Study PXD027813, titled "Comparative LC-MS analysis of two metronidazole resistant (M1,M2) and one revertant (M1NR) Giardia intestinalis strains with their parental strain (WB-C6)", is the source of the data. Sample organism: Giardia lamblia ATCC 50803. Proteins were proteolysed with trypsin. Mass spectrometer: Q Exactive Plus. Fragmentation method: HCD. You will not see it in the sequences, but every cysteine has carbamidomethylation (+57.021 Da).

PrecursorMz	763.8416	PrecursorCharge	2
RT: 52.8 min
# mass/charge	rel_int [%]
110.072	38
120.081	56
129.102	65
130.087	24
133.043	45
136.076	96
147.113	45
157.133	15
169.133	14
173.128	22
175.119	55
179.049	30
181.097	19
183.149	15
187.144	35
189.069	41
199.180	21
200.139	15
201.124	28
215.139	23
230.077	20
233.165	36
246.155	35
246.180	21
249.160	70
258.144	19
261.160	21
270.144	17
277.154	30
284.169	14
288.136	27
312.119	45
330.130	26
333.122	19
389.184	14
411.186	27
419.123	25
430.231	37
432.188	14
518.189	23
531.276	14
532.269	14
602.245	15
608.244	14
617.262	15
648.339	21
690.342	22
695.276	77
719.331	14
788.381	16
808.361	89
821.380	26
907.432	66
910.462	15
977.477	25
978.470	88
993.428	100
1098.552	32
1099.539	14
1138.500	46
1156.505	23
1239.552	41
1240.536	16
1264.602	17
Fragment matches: y1 175.119, y2 246.155, y5 608.244, y6 695.276, y7 808.361, y8 907.432, y9 978.470, y10 1138.500, y11 1239.552, b2 189.069, b3 288.136, b4 389.184, b7 719.331, b6-H2O 602.245, internal GVT 258.144, internal TCA 333.122, internal VTCA 432.188, imm C(cam) 133.043
Proposed sequence: MGVTCAVISCSDAR
How sure: high
Close rivals: n/a
Modified residues: only the fixed ones | Molecular formula: C59H103N19O22S3 | Monoisotopic mass: 1525.6687 Da | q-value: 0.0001 | Organism: Giardia intestinalis | Measured neutral mass: 1525.669 Da | Order taken from the database: M1-G2, C10-D12